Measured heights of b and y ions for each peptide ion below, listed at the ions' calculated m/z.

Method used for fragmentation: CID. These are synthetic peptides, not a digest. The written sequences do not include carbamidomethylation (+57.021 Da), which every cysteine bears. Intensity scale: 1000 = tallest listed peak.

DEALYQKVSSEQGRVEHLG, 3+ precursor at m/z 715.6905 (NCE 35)
245.077 = 110 [b2]
316.114 = 150 [b3]
326.182 = 50 [y3]
429.198 = 60 [b4]
448.241 = 40 [y8++]
512.762 = 30 [y9++]
554.293 = 10 [y5]
556.278 = 40 [y10++]
561.277 = 20 [b10++]
592.261 = 30 [b5]
599.794 = 100 [y11++]
649.328 = 120 [y12++]
689.828 = 30 [b12++]
767.416 = 40 [y7]
777.405 = 130 [y14++]
796.389 = 30 [b14++]
845.923 = 30 [b15++]
848.415 = 20 [b7]
858.937 = 590 [y15++]
895.474 = 40 [y8]
910.445 = 430 [b16++]
915.479 = 190 [y16++]
947.483 = 30 [b8]
950.997 = 210 [y17++]
978.974 = 1000 [b17++]
1034.515 = 10 [b9]
1035.516 = 10 [b18++]
1111.549 = 20 [y10]
1198.581 = 30 [y11]
1250.590 = 10 [b11]
1297.650 = 10 [y12]

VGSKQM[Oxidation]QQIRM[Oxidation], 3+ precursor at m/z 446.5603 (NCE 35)
157.097 = 53 [b2]
166.053 = 42 [y1]
244.129 = 11 [b3]
322.154 = 95 [y2]
324.163 = 32 [b6++]
346.181 = 21 [y5++]
372.224 = 21 [b4]
419.699 = 211 [y6++]
435.238 = 863 [y3]
483.728 = 21 [y7++]
500.283 = 63 [b5]
508.763 = 53 [b9++]
547.776 = 74 [y8++]
563.297 = 158 [y4]
586.814 = 200 [b10++]
591.292 = 1000 [y9++]
619.803 = 916 [y10++]
647.318 = 21 [b6]
691.356 = 42 [y5]

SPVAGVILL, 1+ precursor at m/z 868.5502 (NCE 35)
284.160 = 10 [b3]
355.198 = 20 [b4]
412.219 = 40 [b5]
511.287 = 390 [b6]
585.397 = 70 [y6]
624.372 = 800 [b7]
737.456 = 1000 [b8]

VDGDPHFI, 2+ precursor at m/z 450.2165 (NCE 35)
132.102 = 10 [y1]
215.103 = 430 [b2]
272.124 = 30 [b3]
279.170 = 20 [y2]
384.669 = 120 [b7++]
387.151 = 520 [b4]
400.682 = 20 [y7++]
416.229 = 20 [y3]
513.282 = 1000 [y4]
621.263 = 20 [b6]
628.309 = 20 [y5]
685.330 = 760 [y6]
768.331 = 50 [b7]
800.357 = 210 [y7]

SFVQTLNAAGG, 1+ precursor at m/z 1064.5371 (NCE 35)
502.262 = 40 [y6]
563.282 = 30 [b5]
603.310 = 70 [y7]
676.366 = 170 [b6]
731.368 = 100 [y8]
790.409 = 120 [b7]
830.437 = 70 [y9]
861.446 = 820 [b8]
932.484 = 1000 [b9]
977.505 = 20 [y10]
989.505 = 420 [b10]

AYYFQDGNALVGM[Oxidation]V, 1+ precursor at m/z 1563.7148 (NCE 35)
534.296 = 30 [y5]
605.333 = 50 [y6]
673.298 = 20 [b5]
776.397 = 80 [y8]
788.325 = 20 [b6]
845.346 = 30 [b7]
891.424 = 90 [y9]
959.389 = 40 [b8]
1019.483 = 130 [y10]
1030.427 = 380 [b9]
1143.510 = 330 [b10]
1166.551 = 130 [y11]
1242.579 = 1000 [b11]
1299.600 = 160 [b12]
1329.614 = 170 [y12]
1446.636 = 270 [b13]

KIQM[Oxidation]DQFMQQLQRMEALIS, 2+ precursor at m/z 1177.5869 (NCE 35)
632.307 = 50 [b5]
658.853 = 10 [y11++]
760.366 = 10 [b6]
797.908 = 10 [y13++]
819.439 = 50 [y7]
846.421 = 30 [b13++]
907.434 = 40 [b7]
911.942 = 20 [b14++]
947.498 = 90 [y8]
976.463 = 110 [b15++]
1011.982 = 160 [b16++]
1038.475 = 40 [b8]
1060.582 = 90 [y9]
1068.524 = 500 [b17++]
1113.539 = 20 [y18++]
1125.066 = 1000 [b18++]
1188.641 = 30 [y10]
1294.592 = 20 [b10]
1316.699 = 40 [y11]
1407.676 = 30 [b11]
1447.740 = 40 [y12]
1535.734 = 30 [b12]
1594.808 = 30 [y13]
1691.836 = 10 [b13]
1722.867 = 90 [y14]
1837.894 = 20 [y15]